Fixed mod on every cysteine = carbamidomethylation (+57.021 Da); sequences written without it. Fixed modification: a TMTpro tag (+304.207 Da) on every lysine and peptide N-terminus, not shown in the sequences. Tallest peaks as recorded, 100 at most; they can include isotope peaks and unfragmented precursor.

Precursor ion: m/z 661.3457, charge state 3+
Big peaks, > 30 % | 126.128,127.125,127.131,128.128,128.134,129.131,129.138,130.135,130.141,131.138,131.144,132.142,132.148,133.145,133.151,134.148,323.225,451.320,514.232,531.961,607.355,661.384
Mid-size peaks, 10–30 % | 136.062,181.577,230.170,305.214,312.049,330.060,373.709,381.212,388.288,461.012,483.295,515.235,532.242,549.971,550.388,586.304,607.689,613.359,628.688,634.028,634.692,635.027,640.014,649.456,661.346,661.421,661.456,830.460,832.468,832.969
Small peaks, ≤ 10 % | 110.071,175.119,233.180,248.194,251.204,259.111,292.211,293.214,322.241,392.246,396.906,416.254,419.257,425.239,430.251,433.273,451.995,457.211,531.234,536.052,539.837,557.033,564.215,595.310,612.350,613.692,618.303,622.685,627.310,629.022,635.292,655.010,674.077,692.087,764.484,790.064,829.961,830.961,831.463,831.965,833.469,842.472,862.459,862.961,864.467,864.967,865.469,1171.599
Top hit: SRES(+79.97)LNM(+15.99)DVVK
How sure: firm
Mods: phosphorylation on S4 and oxidation on M7; Elemental formula: C68[13C]14H143N18[15N]4O29PS; Monoisotopic mass: 1981.0201 Da; Error: -2.4 ppm; Taxon: Mus musculus; Measured neutral mass: 1981.015 Da; Stretches of unproven order: R2-M7
Peak identities: 126.128 is reporter ion, 127.125 is reporter ion, 127.131 is reporter ion, 128.128 is reporter ion, 128.134 is reporter ion, 129.131 is reporter ion, 129.138 is reporter ion, 130.135 is reporter ion, 130.141 is reporter ion, 131.138 is reporter ion, 131.144 is reporter ion, 132.142 is reporter ion, 132.148 is reporter ion, 133.145 is reporter ion, 133.151 is reporter ion, 134.148 is reporter ion, 305.214 is whole tag, 373.709 is b4-98(2+), 392.246 is b1, 430.251 is b5-98(2+), 451.320 is y1, 550.388 is y2, 618.303 is b8-98(2+), 628.688 is p-98(3+), 629.022 is p-98(3+) M+1, 640.014 is p-64(3+), 649.456 is y3, 661.346 is p(3+), 764.484 is y4

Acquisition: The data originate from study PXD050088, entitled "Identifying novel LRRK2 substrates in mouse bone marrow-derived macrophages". The sample is from Mus musculus. The sample: material: bone marrow-derived macrophages. The digestion used trypsin. The spectra come from Orbitrap Eclipse, and fragmentation was by HCD.